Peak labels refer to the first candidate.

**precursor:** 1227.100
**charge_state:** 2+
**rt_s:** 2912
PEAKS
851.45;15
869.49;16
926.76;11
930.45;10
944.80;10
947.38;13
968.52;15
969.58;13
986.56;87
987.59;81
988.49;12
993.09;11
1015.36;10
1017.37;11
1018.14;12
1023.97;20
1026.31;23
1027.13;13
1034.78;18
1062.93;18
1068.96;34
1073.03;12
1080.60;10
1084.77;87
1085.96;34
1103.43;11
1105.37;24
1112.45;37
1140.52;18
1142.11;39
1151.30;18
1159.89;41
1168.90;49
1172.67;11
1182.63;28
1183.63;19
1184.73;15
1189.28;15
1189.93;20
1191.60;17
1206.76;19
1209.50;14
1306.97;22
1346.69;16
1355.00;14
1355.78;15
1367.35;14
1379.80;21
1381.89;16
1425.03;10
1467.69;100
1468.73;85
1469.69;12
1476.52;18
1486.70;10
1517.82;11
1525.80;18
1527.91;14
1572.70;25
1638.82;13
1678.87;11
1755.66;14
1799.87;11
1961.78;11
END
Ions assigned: y10 986.56, y15 1525.80, y16 1638.82, y21++ 1084.77, b10 1015.36, b14 1467.69, b22++ 1112.45, b23++ 1168.90, y10-H2O 968.52, b14 iso1 1468.73
Ranked matches:
#1 GVEPSTEDLSAHMLPLDSQGASLV, fairly high
PTMs: none | Calculated mass: 2452.1792 Da | Bond coverage: 7 of 23 | Species: Rattus norvegicus

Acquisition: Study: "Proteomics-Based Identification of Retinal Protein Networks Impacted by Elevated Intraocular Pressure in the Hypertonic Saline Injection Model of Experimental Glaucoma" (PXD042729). Species of origin: Rattus norvegicus. Protease for the digest: trypsin. These spectra were measured on LTQ Orbitrap Velos. Fragment tolerance: 0.5 m/z.